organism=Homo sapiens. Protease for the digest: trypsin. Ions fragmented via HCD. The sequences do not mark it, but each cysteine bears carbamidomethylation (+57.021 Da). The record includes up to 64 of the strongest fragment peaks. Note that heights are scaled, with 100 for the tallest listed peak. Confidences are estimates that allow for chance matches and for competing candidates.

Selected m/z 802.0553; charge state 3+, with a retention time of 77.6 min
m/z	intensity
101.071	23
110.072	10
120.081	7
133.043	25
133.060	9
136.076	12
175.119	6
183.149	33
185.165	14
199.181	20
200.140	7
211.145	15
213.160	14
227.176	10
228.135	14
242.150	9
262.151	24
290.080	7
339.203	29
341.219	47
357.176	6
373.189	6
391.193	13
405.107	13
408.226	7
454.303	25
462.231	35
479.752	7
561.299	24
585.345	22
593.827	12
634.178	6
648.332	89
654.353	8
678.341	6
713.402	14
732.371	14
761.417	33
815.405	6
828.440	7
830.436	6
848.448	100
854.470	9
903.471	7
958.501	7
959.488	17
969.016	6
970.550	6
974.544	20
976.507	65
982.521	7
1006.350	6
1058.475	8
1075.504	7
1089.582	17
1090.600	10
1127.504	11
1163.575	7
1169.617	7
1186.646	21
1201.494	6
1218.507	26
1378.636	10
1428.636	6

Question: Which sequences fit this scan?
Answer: IVQLMQDDDCPLQSLSVAESR [firm]

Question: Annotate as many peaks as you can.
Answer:
  101.071 Imm-Q
  133.043 Imm-C(cam)
  175.119 y1
  183.149 internal PL-CO
  185.165 a2
  200.140 internal VQ-CO
  211.145 internal PL
  213.160 b2
  228.135 internal VQ
  242.150 internal QL
  262.151 y2
  339.203 internal PLQ
  341.219 b3
  373.189 internal QLM
  391.193 y3
  454.303 b4
  462.231 y4
  479.752 y9-H2O²⁺
  561.299 y5
  585.345 b5
  593.827 y11²⁺
  648.332 y6
  713.402 b6
  761.417 y7
  830.436 y8-H2O
  848.448 y8
  958.501 y9-H2O
  959.488 y9-NH3
  976.507 y9
  1058.475 b9
  1089.582 y10
  1169.617 y11-NH3
  1186.646 y11
  1201.494 b10-NH3
  1218.507 b10

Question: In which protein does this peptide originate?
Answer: Capping protein, Arp2/3 and myosin-I linker protein 2 (CARMIL2, Q6F5E8), residues 573 to 593.

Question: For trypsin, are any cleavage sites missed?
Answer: The peptide contains none.